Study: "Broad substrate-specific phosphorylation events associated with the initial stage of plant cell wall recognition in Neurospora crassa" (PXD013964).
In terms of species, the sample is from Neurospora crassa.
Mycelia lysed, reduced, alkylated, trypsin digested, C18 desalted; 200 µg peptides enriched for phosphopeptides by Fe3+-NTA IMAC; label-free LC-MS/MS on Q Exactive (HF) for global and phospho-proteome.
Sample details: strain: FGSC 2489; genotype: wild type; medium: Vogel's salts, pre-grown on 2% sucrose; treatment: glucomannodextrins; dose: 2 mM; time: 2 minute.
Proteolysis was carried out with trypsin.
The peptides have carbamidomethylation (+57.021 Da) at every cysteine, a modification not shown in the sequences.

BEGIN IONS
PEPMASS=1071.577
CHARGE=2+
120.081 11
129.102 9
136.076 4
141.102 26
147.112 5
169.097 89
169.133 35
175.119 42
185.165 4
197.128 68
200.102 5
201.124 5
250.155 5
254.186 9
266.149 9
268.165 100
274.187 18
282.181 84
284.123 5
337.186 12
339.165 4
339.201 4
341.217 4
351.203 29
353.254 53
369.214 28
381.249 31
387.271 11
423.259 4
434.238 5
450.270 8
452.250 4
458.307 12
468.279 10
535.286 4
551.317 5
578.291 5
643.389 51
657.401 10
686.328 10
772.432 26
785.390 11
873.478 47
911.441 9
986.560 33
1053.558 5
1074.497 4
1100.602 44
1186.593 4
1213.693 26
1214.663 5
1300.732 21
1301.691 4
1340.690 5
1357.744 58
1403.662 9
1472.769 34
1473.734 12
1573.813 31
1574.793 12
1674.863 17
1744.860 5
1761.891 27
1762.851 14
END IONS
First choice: VPALSTTDGSLNLTEGQAIVR (secure)
Mods: none
Formula: C91H156N26O33
Theoretical neutral mass: 2141.1328 Da
Share of listed intensity explained: 82%
Backbone bonds with an ion: 18 of 20
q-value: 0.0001
Taxon: Neurospora crassa
Measured neutral mass: 2141.139 Da
Order not fixed by the main ion series: V1-P2, G16-Q17
Identified fragments:
* 268.165 = b3
* 169.097 = int. PA
* 282.181 = int. PAL
* 197.128 = b2
* 1357.744 = y13
* 353.254 = a4
* 643.389 = y6
* 873.478 = y8
* 1100.602 = y10
* 175.119 = y1
* 169.133 = a2
* 1472.769 = y14
* 986.560 = y9
* 1573.813 = y15
* 381.249 = b4
* 369.214 = int. PALS
* 1761.891 = y17
* 772.432 = y7
* 141.102 = int. PA-28
* 1213.693 = y11
* 1300.732 = y12
* 274.187 = y2
* 1674.863 = y16
* 458.307 = y4
* 387.271 = y3
* 468.279 = b5
* 911.441 = b10-18
* 450.270 = b5-18
* 250.155 = b3-18
* 200.102 = int. QA
* 1744.860 = y17-17
* 201.124 = int. LS
* 551.317 = b6-18
* 341.217 = int. LNL